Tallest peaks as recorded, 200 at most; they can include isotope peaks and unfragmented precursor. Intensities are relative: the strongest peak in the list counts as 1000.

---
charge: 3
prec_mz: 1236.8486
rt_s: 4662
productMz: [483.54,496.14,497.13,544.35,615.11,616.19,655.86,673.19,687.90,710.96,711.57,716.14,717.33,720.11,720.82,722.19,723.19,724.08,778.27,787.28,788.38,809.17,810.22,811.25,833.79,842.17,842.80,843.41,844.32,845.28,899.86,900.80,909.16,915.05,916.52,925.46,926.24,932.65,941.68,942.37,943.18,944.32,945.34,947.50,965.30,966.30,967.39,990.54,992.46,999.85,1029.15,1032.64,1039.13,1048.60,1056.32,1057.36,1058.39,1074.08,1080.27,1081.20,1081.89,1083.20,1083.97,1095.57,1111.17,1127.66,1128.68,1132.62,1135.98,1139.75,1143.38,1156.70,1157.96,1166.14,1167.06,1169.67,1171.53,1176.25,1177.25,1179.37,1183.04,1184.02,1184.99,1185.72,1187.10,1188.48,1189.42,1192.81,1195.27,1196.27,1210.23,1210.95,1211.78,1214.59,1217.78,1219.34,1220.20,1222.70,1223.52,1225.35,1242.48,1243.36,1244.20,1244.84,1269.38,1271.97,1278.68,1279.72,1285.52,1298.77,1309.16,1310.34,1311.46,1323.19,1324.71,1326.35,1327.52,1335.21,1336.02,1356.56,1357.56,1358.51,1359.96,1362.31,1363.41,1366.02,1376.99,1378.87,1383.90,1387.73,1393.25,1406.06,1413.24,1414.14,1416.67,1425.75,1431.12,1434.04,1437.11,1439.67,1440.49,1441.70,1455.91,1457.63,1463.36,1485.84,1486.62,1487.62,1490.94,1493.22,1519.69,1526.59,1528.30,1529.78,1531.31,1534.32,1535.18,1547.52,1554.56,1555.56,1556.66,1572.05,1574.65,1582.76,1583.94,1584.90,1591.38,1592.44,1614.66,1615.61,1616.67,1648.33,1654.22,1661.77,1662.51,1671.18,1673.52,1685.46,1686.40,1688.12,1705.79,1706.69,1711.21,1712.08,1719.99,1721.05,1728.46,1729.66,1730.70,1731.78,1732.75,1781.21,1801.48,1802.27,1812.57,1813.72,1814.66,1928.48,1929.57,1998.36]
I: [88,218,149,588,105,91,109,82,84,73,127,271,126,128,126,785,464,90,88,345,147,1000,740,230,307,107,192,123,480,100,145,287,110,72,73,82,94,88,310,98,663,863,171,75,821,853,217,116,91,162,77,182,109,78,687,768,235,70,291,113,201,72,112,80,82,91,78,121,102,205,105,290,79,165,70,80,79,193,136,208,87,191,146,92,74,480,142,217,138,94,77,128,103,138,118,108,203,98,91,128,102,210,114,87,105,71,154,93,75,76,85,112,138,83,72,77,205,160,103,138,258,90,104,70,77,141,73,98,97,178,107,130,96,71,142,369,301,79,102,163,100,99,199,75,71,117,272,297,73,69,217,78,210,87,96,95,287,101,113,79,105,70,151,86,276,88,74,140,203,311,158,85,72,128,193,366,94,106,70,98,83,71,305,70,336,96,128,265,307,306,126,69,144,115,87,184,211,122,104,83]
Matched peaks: 496.14 (y4), 722.19 (y6), 809.17 (y7), 965.30 (y9), 1080.27 (y10), 1195.27 (y11), 1310.34 (y12), 1554.56 (y14), 842.17 (y15^2), 899.86 (y16^2), 990.54 (y17^2), 1547.52 (y27^2), 544.35 (b3), 615.11 (b4), 716.14 (b5), 787.28 (b6), 844.32 (b7), 943.18 (b8), 1056.32 (b9), 1242.48 (b10), 1356.56 (b11), 1614.66 (b13), 1729.66 (b14), 1591.38 (y29-H3PO4^2), 1029.15 (b17-H3PO4^2), 1363.41 (b22-H2O^2), 1457.63 (a12), 717.33 (b5 iso1), 723.19 (y6 iso1), 788.38 (b6 iso1), 845.28 (b7 iso1), 1081.20 (y10 iso1), 1196.27 (y11 iso1), 1555.56 (y14 iso1), 1730.70 (b14 iso1)
Potential peptides:
- [TMT6plex]-AQDATAGVLWNEEDT[Phospho]DEDEDDDGVSPESHPR (prob. 0.99)
Intensity explained: 27% | Backbone bonds with an ion: 21 of 30 | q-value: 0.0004 | Protein match: 28S rRNA (cytosine-C(5))-methyltransferase (Nop2, Q922K7) | Position in protein: 155-185

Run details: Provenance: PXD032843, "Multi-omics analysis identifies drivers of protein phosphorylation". In terms of species, the sample is from Mus musculus. Sample conditions: strain: Collaborative Cross strains (mixed in multiplex); material: liver; treatment: fasted 6 hours; extract: Fe-NTA phosphopeptide enrichment; multiplexed samples: male and female mice of 58 Collaborative Cross strains plus pooled reference. Protease for the digest: trypsin. Fragmentation mode: CID. Low-resolution MS/MS; allow 0.5 m/z on fragment masses.